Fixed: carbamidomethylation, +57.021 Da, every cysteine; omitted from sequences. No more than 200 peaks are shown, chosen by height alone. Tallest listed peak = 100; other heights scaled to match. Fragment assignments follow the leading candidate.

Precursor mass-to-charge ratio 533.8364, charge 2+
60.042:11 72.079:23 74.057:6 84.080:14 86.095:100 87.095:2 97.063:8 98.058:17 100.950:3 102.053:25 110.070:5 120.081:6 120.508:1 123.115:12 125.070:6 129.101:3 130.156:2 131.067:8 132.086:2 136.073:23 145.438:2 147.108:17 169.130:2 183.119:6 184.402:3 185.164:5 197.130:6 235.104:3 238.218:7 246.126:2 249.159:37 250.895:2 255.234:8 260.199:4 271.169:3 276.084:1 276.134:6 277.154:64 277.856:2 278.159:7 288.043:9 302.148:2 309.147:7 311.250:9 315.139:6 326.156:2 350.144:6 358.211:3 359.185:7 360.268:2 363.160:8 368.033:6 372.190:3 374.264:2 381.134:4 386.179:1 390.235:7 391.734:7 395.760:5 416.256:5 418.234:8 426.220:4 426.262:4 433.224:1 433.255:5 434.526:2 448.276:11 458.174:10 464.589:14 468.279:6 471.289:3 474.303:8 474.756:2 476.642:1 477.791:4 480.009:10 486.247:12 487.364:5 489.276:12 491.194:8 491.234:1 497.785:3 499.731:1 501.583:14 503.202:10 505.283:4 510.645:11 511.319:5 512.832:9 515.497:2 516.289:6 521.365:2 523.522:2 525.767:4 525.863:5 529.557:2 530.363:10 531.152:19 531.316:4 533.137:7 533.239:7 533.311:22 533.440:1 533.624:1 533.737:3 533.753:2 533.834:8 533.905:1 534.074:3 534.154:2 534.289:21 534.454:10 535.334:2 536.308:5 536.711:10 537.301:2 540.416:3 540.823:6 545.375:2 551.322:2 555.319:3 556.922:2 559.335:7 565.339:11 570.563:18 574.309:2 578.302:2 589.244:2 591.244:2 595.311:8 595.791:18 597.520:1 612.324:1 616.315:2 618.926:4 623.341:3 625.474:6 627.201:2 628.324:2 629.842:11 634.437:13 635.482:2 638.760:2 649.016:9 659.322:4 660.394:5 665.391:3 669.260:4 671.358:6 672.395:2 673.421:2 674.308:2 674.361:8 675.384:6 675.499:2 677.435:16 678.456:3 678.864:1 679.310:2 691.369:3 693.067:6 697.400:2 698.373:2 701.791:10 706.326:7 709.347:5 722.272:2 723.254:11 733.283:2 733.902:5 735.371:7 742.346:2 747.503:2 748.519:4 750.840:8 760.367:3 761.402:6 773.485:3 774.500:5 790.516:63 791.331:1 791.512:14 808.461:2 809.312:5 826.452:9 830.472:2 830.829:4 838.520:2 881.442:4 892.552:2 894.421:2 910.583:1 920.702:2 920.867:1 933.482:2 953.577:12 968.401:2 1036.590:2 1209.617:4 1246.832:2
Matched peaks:
- y2+, 260.20
- y4+, 530.36
- y5+, 677.44
- y6+, 790.52
- y6++, 395.76
- y7+, 953.58
- b2+, 277.15
- b3+, 390.24
- b4+, 537.30
- y1-H2O+, 129.10
- y5-NH3+, 660.39
- y6-NH3+, 773.49
- b5-NH3+, 691.37
- a2+, 249.16
- p++, 533.83
- immonium V, 72.08
- immonium K-NH3, 84.08
- immonium L/I, 86.10
- immonium F, 120.08
- immonium Y, 136.07
- b2+ iso1, 278.16
ID: IYIFK[Carbamyl]VLK [0.80]; alternatively IYIFKVLK[Carbamyl] [0.05]

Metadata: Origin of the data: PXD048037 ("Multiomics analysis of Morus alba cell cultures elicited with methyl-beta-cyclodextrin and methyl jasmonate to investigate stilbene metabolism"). Material from Morus alba was analysed. Experimental condition: material: suspension culture cells; extract: total protein, phenol extraction, tryptic digest. For digestion, trypsin was used. Data were collected with CID fragmentation on 6550 iFunnel Q-TOF LC/MS.